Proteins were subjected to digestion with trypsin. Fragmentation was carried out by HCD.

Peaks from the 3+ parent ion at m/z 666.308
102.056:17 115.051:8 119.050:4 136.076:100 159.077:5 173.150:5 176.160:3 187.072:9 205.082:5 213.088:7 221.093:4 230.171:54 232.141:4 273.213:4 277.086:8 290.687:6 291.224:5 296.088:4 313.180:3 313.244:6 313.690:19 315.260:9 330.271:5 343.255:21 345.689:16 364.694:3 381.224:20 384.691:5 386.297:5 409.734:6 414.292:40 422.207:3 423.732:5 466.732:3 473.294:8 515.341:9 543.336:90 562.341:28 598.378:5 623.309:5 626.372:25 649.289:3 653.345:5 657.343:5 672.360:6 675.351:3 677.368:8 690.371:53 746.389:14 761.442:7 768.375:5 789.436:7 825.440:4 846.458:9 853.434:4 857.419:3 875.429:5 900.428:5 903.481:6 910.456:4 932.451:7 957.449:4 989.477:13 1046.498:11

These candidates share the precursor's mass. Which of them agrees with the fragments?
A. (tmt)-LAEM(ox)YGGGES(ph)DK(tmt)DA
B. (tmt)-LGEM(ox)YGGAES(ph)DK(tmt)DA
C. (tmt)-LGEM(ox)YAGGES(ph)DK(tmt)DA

Answer: A, (tmt)-LAEM(ox)YGGGES(ph)DK(tmt)DA. Compare the matched b and y ions: 9 for A, 4 for B and 5 for C.

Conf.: near certain, 99%
Fragment ions: 102.06 imm E, 115.05 internal GG, 136.08 imm Y, 187.07 y2-H2O, 205.08 y2, 221.09 internal YG, 230.17 whole tag, 277.09 internal EM(ox), 315.26 a1, 343.26 b1, 386.30 a2, 414.29 b2, 466.73 y7-H3PO4^2, 473.29 internal DK(tmt), 515.34 a3, 543.34 b3, 562.34 y3, 626.37 b4-CH4SO, 672.36 b4-H2O, 677.37 y4, 690.37 b4, 746.39 y5-H3PO4, 789.44 b5-CH4SO, 825.44 a5, 846.46 b6-CH4SO, 853.43 b5, 875.43 y6-H3PO4, 903.48 b7-CH4SO, 910.46 b6, 932.45 y7-H3PO4, 989.48 y8-H3PO4, 1046.50 y9-H3PO4